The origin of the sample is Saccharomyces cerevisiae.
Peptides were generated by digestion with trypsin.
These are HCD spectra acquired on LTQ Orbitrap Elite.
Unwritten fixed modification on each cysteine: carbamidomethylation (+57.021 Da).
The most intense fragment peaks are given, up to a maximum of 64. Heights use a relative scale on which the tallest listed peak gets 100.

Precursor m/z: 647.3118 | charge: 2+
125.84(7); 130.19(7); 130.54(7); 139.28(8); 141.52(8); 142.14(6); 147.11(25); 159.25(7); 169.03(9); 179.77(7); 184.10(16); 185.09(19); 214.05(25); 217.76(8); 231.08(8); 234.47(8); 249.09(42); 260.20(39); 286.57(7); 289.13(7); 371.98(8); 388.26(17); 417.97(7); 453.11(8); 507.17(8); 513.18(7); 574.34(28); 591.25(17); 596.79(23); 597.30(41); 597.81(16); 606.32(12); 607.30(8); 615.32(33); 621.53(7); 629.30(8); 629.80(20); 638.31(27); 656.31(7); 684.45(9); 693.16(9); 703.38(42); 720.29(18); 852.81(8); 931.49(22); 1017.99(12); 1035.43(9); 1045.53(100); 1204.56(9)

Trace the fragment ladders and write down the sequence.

With m/z 647.3118 and charge 2+, the precursor has a neutral mass of 1292.609 Da.

y series, reading in from the C-terminus, initial value water plus a proton (19.018):
y1 147.11: +128.09 = K
y2 260.20: +113.09 = L/I
y3 388.26: +128.06 = Q
y4 574.34: +186.08 = W
y5 703.38: +129.04 = E
y ion 931.49: +228.11 = a mass that would fit D + L/I, or E + V, or M + P
y ion 1045.53: +114.04 = N
How far from the last y ion to MH+? 248.09 = a mass that would fit M(+15.99) + T

The b series goes from the N-terminus, and its starting value is a proton (1.007):
b2 249.09: +248.08 = a mass that would fit M(+15.99) + T
b ion 591.25: +342.16 = a gap of unknown composition
b ion 720.29: +129.04 = E

Putting the steps together: (248.08 Da)N(228.11 Da)EWQLK. This is not a full sequence. L = Leu or Ile.

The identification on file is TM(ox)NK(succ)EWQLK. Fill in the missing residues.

- TM(ox): calculated 248.083, observed 248.08
- K(succ): calculated 228.111, observed 228.11
Calculated mass 1292.607 Da; observed 1292.609 Da.

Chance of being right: 0.99
Peak assignments:
147.11: y1
185.09: b2-CH4SO
231.08: b2-H2O
249.09: b2
260.20: y2
388.26: y3
574.34: y4
591.25: b4
596.79: y8++
615.32: precursor-CH4SO++
638.31: precursor-H2O++
703.38: y5
720.29: b5
931.49: y6
1045.53: y7